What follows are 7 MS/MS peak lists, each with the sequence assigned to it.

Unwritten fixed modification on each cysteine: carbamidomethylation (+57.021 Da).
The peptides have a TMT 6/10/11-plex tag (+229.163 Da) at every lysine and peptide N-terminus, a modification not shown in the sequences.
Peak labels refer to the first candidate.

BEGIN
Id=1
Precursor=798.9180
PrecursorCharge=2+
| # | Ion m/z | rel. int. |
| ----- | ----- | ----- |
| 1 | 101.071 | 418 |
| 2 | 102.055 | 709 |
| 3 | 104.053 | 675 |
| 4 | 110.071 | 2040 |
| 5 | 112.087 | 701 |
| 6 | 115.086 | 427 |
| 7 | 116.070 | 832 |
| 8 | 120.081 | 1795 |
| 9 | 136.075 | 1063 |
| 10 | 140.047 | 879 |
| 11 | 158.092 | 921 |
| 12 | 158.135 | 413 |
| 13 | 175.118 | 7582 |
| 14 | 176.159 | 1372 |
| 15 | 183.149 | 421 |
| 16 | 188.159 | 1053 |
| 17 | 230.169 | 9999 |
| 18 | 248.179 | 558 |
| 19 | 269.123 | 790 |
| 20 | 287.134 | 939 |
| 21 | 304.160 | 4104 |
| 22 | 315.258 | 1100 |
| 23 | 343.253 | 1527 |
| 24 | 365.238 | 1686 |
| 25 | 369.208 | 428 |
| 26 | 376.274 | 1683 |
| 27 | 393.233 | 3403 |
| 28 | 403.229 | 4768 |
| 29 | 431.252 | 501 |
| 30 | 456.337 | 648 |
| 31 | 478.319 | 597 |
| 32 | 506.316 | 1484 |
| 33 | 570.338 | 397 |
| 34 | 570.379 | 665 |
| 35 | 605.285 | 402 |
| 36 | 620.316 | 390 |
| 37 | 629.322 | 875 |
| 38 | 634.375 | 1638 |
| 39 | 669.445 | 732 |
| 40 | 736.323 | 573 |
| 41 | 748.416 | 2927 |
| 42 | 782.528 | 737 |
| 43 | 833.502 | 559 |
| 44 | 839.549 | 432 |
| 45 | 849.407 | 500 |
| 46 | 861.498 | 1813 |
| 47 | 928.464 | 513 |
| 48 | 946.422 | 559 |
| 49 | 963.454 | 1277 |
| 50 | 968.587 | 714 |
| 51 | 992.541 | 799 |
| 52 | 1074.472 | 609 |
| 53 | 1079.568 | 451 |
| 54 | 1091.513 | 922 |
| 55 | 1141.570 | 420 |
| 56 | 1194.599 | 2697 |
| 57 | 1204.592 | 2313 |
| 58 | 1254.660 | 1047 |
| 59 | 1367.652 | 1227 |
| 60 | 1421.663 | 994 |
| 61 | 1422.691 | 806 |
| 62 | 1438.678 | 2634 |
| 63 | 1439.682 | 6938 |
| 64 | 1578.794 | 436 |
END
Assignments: 101.07: Imm-Q, 102.06: Imm-E, 104.05: Imm-M, 112.09: Imm-R-NH3, 136.08: Imm-Y, 158.09: y1-NH3, 175.12: y1, 230.17: intact tag, 287.13: y2-NH3, 304.16: y2, 365.24: a1, 393.23: b1, 403.23: y3, 478.32: a2, 506.32: b2, 605.29: y5, 634.38: b3, 736.32: y6, 748.42: b4, 833.50: a5, 849.41: y7, 861.50: b5, 946.42: y8-NH3, 963.45: y8, 992.54: b6, 1074.47: y9-NH3, 1079.57: b7, 1091.51: y9, 1194.60: b8, 1204.59: y10, 1422.69: b10
Call: YLQNIMSDVER
Confidence in the match: firm
Share of listed intensity explained: 62%

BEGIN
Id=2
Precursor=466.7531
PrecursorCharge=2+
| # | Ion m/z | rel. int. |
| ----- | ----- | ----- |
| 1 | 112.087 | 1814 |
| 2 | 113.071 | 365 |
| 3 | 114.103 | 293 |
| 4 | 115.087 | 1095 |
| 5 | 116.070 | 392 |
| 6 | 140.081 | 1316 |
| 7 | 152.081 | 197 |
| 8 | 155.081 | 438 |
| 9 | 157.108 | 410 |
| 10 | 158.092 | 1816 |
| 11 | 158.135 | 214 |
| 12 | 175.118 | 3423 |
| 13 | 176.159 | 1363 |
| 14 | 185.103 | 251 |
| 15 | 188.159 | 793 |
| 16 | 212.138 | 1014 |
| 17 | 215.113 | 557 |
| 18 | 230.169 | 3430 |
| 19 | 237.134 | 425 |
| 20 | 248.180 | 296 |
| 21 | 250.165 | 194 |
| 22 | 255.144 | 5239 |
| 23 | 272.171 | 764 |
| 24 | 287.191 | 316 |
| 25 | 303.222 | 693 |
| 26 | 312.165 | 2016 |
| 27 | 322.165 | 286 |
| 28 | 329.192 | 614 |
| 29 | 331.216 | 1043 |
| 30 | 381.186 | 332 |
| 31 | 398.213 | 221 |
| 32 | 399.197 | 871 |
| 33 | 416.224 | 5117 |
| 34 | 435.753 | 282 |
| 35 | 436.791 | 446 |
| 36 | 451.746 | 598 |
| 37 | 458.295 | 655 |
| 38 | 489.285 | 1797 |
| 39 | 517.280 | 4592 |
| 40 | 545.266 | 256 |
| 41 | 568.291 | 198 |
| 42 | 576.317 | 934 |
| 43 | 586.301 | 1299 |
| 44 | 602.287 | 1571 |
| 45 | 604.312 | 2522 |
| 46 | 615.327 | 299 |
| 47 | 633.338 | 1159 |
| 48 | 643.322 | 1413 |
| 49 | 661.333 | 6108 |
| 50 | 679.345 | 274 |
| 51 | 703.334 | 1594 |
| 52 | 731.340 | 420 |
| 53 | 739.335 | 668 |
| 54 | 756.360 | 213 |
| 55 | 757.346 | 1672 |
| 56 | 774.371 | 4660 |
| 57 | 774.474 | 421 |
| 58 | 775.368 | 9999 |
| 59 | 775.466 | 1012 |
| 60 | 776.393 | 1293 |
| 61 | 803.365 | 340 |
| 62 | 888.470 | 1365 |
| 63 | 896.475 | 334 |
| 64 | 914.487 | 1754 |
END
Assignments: 112.09: Imm-R-NH3, 155.08: internal GP, 157.11: y1-H2O, 158.09: y1-NH3, 175.12: y1, 230.17: intact tag, 255.14: y2-NH3, 272.17: y2, 303.22: a1, 312.17: y3-NH3, 329.19: y3, 331.22: b1, 398.21: y4-H2O, 399.20: y4-NH3, 416.22: y4, 489.29: a3, 517.28: b3, 545.27: y5, 576.32: a4, 586.30: b4-H2O, 602.29: y6, 604.31: b4, 633.34: a5, 643.32: b5-H2O, 661.33: b5
Call: TGESGPR
Confidence in the match: firm
Share of listed intensity explained: 56%

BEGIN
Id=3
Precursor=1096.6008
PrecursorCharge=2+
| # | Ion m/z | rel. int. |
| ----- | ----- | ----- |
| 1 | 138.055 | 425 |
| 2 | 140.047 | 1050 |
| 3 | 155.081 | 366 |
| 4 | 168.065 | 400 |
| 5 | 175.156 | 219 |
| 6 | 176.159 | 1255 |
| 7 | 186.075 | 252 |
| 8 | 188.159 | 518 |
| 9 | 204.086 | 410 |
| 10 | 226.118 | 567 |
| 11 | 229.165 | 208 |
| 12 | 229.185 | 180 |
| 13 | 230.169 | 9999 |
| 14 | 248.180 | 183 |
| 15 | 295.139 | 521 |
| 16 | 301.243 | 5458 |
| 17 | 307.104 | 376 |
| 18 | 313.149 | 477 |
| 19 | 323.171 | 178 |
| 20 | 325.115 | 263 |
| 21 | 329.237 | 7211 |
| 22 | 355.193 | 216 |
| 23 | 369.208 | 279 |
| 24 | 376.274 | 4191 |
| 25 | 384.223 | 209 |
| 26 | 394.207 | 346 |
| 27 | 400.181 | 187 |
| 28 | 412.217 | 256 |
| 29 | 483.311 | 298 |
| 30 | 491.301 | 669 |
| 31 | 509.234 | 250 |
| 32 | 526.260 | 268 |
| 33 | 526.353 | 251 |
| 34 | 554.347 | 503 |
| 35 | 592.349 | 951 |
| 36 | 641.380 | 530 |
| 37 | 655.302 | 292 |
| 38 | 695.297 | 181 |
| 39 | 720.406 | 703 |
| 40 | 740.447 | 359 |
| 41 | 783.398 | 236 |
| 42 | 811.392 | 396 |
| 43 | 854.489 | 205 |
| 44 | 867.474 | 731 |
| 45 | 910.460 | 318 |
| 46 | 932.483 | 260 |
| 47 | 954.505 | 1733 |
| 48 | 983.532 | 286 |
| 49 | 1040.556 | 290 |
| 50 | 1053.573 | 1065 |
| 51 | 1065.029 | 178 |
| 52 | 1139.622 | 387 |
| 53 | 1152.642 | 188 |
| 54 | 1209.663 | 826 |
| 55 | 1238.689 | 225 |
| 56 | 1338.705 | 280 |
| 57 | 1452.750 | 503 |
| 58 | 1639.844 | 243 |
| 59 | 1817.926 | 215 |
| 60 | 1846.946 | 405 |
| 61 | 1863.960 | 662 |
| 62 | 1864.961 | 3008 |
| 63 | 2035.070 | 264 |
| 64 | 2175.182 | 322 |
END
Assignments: 155.08: internal PG, 226.12: internal PGA, 230.17: intact tag, 301.24: a1, 313.15: internal PGAS, 329.24: b1, 376.27: y1, 400.18: internal VNEG, 412.22: internal PGASV, 483.31: b3, 491.30: y2, 526.26: internal PGASVN, 526.35: a4, 554.35: b4, 592.35: y3, 641.38: b5, 720.41: y4, 740.45: b6, 854.49: b7, 867.47: y5, 932.48: y16++, 954.51: y6, 983.53: b8, 1040.56: b9, 1053.57: y7, 1139.62: b10, 1152.64: y8, 1209.66: y9, 1238.69: b11, 1338.71: y10, 1452.75: y11, 1846.95: y16-NH3, 1863.96: y16
Call: VPGASVNEGVVSFQTDK
Confidence in the match: firm
Share of listed intensity explained: 76%

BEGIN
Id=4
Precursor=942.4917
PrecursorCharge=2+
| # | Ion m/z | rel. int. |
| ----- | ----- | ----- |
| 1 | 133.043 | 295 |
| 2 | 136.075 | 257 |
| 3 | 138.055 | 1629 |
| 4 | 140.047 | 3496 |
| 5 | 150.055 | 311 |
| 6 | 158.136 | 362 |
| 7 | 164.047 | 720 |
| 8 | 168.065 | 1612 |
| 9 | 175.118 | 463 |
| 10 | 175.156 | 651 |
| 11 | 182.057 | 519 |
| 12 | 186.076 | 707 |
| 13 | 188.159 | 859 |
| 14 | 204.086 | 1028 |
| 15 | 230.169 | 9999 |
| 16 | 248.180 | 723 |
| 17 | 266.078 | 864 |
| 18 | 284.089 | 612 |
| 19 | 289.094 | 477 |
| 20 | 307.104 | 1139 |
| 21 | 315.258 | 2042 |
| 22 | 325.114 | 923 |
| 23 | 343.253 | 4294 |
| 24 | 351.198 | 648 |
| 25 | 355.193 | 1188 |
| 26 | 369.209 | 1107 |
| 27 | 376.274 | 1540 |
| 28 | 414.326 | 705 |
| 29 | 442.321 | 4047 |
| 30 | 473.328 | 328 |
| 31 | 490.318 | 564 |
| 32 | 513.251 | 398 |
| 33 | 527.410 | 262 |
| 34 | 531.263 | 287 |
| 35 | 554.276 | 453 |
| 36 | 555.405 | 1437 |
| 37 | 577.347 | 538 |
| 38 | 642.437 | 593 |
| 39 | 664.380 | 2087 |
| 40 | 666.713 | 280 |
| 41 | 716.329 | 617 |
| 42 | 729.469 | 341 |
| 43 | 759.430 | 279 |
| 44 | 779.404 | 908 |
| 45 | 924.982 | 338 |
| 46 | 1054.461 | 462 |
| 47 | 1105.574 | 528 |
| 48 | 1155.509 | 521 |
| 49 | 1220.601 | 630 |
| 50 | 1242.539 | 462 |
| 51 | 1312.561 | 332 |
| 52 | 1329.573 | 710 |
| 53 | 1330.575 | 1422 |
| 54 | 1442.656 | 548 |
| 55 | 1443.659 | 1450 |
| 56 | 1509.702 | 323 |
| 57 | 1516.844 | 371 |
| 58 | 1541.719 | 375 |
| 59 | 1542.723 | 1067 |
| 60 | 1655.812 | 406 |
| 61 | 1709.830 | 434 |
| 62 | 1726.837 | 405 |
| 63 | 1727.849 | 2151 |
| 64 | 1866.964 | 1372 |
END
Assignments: 133.04: Imm-C(cam), 230.17: intact tag, 315.26: a1, 343.25: b1, 376.27: y1, 414.33: a2, 442.32: b2, 490.32: y2, 527.41: a3, 555.41: b3, 577.35: y3, 642.44: b4, 664.38: y4, 729.47: b5, 779.40: y5, 1054.46: y7, 1105.57: b8, 1155.51: y8, 1220.60: b9, 1242.54: y9, 1312.56: y10-NH3, 1329.57: y10, 1442.66: y11, 1541.72: y12
Call: LVLSSTCDDSSNK
Confidence in the match: firm
Share of listed intensity explained: 51%

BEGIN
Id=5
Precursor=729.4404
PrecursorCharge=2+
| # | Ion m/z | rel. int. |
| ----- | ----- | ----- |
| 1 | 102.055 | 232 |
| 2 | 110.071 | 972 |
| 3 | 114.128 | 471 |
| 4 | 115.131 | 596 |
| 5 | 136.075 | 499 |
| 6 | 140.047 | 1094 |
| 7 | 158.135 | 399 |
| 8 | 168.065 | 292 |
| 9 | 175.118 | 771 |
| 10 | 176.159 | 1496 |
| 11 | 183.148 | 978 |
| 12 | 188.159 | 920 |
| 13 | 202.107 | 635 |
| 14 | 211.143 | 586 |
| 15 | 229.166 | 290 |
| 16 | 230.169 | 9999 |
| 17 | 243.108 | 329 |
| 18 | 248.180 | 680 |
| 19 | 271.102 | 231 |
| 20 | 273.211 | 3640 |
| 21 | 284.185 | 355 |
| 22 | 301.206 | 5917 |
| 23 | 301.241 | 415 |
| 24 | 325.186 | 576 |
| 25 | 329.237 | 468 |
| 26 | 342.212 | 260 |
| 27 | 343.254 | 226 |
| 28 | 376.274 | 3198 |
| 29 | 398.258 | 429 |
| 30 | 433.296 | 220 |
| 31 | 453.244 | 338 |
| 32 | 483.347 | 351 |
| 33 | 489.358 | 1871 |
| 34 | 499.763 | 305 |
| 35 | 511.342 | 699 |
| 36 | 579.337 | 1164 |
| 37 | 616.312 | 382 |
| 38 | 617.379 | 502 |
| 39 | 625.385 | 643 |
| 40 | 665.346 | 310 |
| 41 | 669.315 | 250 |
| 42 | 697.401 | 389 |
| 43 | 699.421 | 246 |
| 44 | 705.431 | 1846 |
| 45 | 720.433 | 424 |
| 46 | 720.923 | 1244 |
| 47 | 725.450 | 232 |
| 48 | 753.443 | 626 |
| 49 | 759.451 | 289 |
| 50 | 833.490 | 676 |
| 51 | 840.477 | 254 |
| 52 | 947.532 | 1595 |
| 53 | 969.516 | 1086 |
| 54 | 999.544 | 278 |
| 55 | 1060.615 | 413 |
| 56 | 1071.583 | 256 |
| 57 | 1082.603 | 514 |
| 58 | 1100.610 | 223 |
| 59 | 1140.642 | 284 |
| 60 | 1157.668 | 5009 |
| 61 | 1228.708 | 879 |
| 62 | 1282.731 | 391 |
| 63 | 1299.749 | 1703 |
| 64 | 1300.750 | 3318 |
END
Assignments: 102.06: Imm-E, 183.15: internal PL-CO, 211.14: internal PL, 230.17: intact tag, 243.11: internal NQ, 273.21: a1, 301.21: b1, 325.19: internal PLN, 376.27: y1, 398.26: b2, 453.24: internal PLNQ, 483.35: a3, 489.36: y2, 511.34: b3, 579.34: y8++, 625.39: b4, 669.32: internal PLNQSE, 705.43: y4, 720.43: precursor-H2O++, 720.92: precursor-NH3++, 725.45: a5, 753.44: b5, 833.49: y5, 840.48: b6, 947.53: y6, 969.52: b7, 1060.62: y7, 1082.60: b8, 1140.64: y8-NH3, 1157.67: y8
Call: APLNQSELK
Confidence in the match: firm
Share of listed intensity explained: 69%

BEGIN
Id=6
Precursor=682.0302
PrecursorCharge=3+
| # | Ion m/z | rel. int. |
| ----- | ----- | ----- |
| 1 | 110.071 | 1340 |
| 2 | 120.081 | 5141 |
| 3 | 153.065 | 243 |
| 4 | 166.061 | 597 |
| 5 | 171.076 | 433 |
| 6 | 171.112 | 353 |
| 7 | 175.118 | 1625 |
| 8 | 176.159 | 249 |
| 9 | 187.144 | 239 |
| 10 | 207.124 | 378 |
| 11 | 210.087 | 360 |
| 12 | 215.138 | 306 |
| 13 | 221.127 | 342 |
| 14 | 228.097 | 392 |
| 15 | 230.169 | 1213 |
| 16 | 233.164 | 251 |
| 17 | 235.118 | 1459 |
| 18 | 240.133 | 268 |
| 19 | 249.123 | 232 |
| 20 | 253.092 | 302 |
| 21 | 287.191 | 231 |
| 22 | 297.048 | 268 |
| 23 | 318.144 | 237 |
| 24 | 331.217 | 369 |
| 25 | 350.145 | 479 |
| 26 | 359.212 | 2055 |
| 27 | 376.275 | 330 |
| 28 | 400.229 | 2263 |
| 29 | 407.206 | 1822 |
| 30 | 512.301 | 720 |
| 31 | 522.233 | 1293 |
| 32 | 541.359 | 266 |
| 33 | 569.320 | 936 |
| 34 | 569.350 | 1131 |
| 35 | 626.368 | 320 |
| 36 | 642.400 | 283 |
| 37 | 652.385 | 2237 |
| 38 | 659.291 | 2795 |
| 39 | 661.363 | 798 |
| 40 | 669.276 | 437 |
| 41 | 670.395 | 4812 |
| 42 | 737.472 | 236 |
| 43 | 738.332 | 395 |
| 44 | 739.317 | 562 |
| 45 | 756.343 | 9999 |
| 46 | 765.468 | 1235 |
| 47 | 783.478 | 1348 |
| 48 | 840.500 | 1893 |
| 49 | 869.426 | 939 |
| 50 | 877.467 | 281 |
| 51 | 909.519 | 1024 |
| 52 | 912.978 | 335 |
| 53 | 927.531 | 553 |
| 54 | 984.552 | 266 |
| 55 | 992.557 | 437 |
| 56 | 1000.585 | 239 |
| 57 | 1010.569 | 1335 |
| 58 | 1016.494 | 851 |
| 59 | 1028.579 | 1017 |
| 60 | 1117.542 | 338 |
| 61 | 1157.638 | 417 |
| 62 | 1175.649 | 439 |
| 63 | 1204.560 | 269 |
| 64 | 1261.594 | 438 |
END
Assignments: 110.07: Imm-H, 120.08: Imm-F, 171.11: internal IG, 175.12: y1, 187.14: internal LT-CO, 207.12: internal PH-CO, 215.14: internal LT, 221.13: internal TF-CO, 230.17: intact tag, 235.12: internal PH, 249.12: internal TF, 253.09: internal HD, 331.22: a1, 350.15: internal PHD, 359.21: b1, 407.21: y3, 522.23: y4, 569.35: b3, 642.40: a4, 652.39: b4-H2O, 659.29: y5, 670.40: b4, 738.33: y6-H2O, 739.32: y6-NH3, 756.34: y6, 765.47: b5-H2O, 783.48: b5, 840.50: b6, 869.43: y7, 909.52: b7-H2O, 927.53: b7, 1000.59: a8, 1010.57: b8-H2O, 1016.49: y8, 1028.58: b8, 1117.54: y9, 1157.64: b9-H2O, 1175.65: b9, 1261.59: y11
Call: EPLTIGSTFIPHDMTR
Confidence in the match: firm
Share of listed intensity explained: 82%

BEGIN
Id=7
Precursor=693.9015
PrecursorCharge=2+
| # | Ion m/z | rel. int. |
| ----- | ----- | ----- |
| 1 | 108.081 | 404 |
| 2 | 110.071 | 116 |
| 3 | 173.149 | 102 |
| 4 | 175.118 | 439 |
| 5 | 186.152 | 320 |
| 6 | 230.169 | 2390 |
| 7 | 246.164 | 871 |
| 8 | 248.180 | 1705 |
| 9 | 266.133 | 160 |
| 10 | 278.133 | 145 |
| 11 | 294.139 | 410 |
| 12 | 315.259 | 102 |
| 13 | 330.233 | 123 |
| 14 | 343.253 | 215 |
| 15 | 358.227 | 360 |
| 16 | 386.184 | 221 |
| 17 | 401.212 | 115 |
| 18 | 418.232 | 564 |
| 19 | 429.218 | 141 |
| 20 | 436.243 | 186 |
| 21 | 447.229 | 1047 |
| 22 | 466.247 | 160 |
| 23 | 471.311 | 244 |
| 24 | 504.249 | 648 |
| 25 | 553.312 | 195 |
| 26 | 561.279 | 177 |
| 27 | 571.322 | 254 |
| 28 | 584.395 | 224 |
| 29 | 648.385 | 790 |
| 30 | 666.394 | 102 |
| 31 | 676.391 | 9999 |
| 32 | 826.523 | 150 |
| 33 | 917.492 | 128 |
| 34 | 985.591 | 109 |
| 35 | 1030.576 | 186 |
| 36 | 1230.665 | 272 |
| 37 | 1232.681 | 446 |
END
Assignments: 175.12: y1, 230.17: intact tag, 330.23: a1, 358.23: b1, 386.18: y3-NH3, 471.31: b2, 561.28: y5, 584.40: b3, 826.52: b5
Call: QLIIEASPMR
Confidence in the match: good
Share of listed intensity explained: 18%

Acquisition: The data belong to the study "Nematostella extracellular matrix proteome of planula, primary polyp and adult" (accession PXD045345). Sampled organism(s): Nematostella vectensis. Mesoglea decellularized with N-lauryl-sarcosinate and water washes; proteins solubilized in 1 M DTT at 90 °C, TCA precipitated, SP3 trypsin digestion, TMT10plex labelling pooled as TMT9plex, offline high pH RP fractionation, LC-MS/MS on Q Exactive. The digestion used trypsin. The instrument was Q Exactive.